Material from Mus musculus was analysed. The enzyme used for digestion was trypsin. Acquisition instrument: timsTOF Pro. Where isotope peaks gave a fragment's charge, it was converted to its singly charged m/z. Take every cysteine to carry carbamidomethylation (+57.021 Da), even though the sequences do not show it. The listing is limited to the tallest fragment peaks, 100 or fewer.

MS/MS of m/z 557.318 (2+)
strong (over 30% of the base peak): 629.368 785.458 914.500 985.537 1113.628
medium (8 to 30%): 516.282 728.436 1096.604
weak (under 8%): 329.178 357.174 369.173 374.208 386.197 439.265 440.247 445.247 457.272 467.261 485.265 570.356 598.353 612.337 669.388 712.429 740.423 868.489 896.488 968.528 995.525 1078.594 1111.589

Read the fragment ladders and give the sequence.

Precursor m/z = 557.318, charge = 2+, neutral mass = 1112.621 Da.

y series from the C-terminal end, starting value H2O + H+ (19.018):
y ion 374.208: +355.190 = a gap, left open
y ion 445.247: +71.039 = A
y ion 516.282: +71.035 = A
y ion 629.368: +113.086 = L/I
y ion 728.436: +99.068 = V
y ion 785.458: +57.022 = G
y ion 914.500: +129.042 = E
y ion 985.537: +71.037 = A
How far from the last y ion to MH+? 128.09 = K

b ions, from the N-terminus, starting at a proton (1.007):
b ion 329.178: +328.171 = a gap, left open
b ion 386.197: +57.019 = G
b ion 485.265: +99.068 = V
b ion 598.353: +113.088 = L/I
b ion 669.388: +71.035 = A
b ion 740.423: +71.035 = A
b ion 868.489: +128.066 = Q
Final b -> MH+ less water: 227.13 = tentatively A + R, or L/I + N, or Q + V, order unknown

That gives KAEGVLAAQ[gap 227.13]; these steps do not settle the rest. L stands for leucine or isoleucine, which have the same mass.

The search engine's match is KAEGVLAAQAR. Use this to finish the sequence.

AR accounts for the 227.13 gap (calc. 227.138).
The peptide's calculated mass is 1112.630 Da.

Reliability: 99%
Assigned peaks: 329.18: b3; 357.17: int AEGV; 369.17: b4-17; 374.21: y3; 386.20: b4; 445.25: y4; 457.27: a5; 467.26: b5-18; 485.27: b5; 516.28: y5; 570.36: a6; 598.35: b6; 612.34: y6-17; 629.37: y6; 669.39: b7; 712.43: a8; 728.44: y7; 740.42: b8; 785.46: y8; 868.49: b9; 896.49: y9-18; 914.50: y9; 985.54: y10; 1113.63: precursor